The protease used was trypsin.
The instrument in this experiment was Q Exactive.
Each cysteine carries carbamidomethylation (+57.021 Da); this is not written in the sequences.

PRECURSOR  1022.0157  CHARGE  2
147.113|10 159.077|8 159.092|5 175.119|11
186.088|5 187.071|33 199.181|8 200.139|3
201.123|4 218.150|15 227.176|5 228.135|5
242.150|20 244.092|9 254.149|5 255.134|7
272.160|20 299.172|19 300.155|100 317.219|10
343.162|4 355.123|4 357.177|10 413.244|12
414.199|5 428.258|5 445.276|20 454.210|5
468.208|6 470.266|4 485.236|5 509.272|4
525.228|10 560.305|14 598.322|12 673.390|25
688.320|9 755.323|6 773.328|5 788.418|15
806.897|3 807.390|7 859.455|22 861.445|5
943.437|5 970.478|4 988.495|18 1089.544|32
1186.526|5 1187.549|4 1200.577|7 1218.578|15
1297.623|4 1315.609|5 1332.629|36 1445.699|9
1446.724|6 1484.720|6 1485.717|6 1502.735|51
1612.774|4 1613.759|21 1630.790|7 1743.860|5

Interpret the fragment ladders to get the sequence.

Since the precursor at m/z 1022.0157 has charge 2+, its neutral mass is 2042.017 Da.

From a start of water plus a proton (19.018), the y ions read from the C-terminal end:
y1 147.113: +128.095 = K
y2 218.150: +71.037 = A
y3 317.219: +99.069 = V
y4 445.276: +128.057 = Q
y5 560.305: +115.029 = D
y6 673.390: +113.085 = L/I
y7 788.418: +115.028 = D
y8 859.455: +71.037 = A
y9 988.495: +129.040 = E
y10 1089.544: +101.049 = T
y11 1218.578: +129.034 = E
y12 1332.629: +114.051 = N
y13 1445.699: +113.070 = L/I
y14 1502.735: +57.036 = G
y15 1630.790: +128.055 = Q
y16 1743.860: +113.070 = L/I
Delta mass, final y ion to intact peptide (MH+): 299.16 = a gap, perhaps L/I + W

b ions: N-terminus first, starting mass one proton (1.007):
b ion 187.071: +186.064 = a gap, perhaps W, or A + D, or E + G
b ion 300.155: +113.084 = L/I
b ion 413.244: +113.089 = L/I
b ion 598.322: +185.078 = a gap, perhaps A + N, or G + Q

Sequence with mass gaps: {186.064}LLQGLNETEADLDQVAK. Any L could be I.

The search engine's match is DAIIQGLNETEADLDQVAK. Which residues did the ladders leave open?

186.064 = DA (calculated 186.064)
Its calculated mass is 2042.017 Da, and the precursor gives 2042.017.

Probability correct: 99%
Peak assignments: y1 (147.11) | a2 (159.08) | int(QG) (186.09) | b2 (187.07) | int(II-CO) (199.18) | y2-H2O (200.14) | y2-NH3 (201.12) | y2 (218.15) | int(II) (227.18) | int(LN) (228.14) | int(IQ) (242.15) | int(NE) (244.09) | a3 (272.16) | int(IQG) (299.17) | b3 (300.16) | y3 (317.22) | int(DQV) (343.16) | int(LNE) (357.18) | b4 (413.24) | int(GLNE) (414.20) | y4 (445.28) | y5 (560.31) | b6 (598.32) | y6 (673.39) | y7 (788.42) | y15-H2O++ (806.90) | y15-NH3++ (807.39) | y8 (859.46) | y9-H2O (970.48) | y9 (988.50) | y10 (1089.54) | y11-H2O (1200.58) | y11 (1218.58) | y12-NH3 (1315.61) | y12 (1332.63) | y13 (1445.70) | y14-H2O (1484.72) | y14-NH3 (1485.72) | y14 (1502.74) | y15-H2O (1612.77) | y15-NH3 (1613.76) | y15 (1630.79) | y16 (1743.86)